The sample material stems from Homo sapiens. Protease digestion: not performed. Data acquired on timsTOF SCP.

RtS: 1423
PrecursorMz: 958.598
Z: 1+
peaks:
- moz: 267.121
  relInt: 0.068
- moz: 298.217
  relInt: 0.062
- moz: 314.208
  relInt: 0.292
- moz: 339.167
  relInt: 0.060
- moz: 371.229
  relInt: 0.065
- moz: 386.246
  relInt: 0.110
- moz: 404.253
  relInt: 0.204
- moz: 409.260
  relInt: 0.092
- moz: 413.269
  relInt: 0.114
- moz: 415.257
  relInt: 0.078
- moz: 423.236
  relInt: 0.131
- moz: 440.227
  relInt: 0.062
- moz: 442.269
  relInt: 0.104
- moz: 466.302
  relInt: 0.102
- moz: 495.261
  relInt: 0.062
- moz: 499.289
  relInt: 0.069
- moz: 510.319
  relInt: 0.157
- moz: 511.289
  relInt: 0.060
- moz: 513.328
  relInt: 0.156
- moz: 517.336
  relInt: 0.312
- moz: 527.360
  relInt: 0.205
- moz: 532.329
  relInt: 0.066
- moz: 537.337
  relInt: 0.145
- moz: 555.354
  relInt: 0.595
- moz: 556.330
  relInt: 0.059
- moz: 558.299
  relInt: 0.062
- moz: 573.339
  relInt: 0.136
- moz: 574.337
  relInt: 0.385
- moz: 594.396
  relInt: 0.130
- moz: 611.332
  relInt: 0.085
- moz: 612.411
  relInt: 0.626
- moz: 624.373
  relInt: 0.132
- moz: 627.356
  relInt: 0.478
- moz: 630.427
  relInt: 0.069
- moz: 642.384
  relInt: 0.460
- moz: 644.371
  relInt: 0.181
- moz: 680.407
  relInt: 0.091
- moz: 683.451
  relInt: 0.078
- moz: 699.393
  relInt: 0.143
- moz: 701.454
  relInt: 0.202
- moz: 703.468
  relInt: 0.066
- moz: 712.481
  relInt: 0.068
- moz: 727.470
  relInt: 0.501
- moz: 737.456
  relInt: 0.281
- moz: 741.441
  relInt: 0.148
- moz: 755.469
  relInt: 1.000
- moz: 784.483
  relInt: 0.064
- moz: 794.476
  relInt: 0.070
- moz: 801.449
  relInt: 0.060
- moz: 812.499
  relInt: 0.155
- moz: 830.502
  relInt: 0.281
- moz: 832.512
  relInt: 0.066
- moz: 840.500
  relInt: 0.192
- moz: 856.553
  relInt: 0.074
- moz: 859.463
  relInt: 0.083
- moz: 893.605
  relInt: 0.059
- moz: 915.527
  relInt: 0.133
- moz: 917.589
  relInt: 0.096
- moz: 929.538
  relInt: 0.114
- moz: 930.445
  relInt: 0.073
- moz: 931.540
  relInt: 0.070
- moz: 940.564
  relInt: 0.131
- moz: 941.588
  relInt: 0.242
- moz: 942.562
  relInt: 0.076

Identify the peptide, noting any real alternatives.
KEALLSIGK
Probability correct: 0.99

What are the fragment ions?
ion	m/z
int. ALL	298.217
int. LLS	314.208
int. LSIG	371.229
y4-H2O	386.246
y4	404.253
b4	442.269
y5	517.336
a5	527.360
b5-H2O	537.337
b5	555.354
y6-H2O	612.411
b6-H2O	624.373
y6	630.427
b6	642.384
y7-H2O	683.451
y7	701.454
a7	727.470
b7-H2O	737.456
b7	755.469
b8-H2O	794.476
b8	812.499
y8	830.502

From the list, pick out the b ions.
b4, b5, b6, b7 and b8.

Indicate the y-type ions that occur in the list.
y4, y5, y6, y7 and y8.

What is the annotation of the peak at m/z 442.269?
Ion: b4. m/z: 442.269. Corresponds to the first 4 residues (KEAL), charge 1+.